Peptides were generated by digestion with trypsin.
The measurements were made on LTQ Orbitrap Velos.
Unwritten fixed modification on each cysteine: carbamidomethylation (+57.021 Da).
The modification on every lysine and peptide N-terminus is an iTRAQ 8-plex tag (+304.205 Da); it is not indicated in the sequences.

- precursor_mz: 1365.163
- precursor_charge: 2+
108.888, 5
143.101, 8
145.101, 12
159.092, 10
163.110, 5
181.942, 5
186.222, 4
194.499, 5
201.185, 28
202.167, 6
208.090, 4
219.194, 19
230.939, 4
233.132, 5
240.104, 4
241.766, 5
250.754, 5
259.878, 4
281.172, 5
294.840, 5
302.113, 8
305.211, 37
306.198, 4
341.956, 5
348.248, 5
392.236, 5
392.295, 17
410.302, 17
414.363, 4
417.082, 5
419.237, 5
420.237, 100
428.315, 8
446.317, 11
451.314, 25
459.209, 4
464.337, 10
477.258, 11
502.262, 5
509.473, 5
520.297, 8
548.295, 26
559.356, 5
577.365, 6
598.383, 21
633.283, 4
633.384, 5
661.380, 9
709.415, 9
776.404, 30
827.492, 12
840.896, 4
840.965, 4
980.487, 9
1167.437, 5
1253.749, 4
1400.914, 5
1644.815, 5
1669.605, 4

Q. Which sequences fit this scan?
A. {"N[Deamidated]GAIDFGWDTFDEETQFK": "99%"}

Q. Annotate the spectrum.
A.
- b1, 420.237
- tag ion, 305.211
- b5, 776.404
- b3, 548.295
- y1, 451.314
- y2, 598.383
- y4, 827.492
- b2, 477.258
- immonium W, 159.092
- b7, 980.487
- y3-NH3, 709.415
- b4, 661.380
- a3, 520.297
- int(WD), 302.113
- a4, 633.384

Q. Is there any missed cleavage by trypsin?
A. Missed cleavages: none.